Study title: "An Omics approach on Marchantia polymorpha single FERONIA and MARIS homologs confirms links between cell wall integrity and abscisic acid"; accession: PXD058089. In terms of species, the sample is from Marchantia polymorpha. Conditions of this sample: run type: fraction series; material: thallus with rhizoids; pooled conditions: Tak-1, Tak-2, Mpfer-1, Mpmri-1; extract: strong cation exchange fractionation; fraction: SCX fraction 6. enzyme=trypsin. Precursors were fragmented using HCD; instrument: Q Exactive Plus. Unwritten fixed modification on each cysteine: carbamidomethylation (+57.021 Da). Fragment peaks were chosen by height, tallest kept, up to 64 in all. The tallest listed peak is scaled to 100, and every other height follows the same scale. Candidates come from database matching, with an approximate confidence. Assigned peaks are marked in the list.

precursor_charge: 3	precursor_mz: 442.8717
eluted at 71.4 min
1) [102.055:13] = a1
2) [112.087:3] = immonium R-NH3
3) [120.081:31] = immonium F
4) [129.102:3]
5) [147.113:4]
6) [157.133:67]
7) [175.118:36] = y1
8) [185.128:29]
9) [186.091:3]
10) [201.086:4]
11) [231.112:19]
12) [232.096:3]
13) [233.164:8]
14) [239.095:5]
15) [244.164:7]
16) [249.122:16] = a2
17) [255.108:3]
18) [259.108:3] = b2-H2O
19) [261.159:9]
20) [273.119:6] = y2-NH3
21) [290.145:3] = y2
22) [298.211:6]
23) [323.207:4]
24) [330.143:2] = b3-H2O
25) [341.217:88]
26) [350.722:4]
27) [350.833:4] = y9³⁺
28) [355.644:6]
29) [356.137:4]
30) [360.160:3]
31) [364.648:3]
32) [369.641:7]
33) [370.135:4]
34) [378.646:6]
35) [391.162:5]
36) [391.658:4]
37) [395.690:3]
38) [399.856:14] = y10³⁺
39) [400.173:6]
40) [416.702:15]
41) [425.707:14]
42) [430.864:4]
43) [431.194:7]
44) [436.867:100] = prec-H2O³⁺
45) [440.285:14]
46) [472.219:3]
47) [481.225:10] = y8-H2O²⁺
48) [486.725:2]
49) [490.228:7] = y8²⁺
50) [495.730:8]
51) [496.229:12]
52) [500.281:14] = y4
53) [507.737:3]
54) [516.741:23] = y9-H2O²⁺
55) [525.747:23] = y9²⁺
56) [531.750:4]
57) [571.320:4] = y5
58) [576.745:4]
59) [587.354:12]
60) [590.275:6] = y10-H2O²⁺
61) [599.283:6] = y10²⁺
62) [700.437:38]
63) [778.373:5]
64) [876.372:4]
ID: EFAELQAPIDR and a calcium ion in place of two protons (+37.947 Da), position not fixed by the fragments (90%)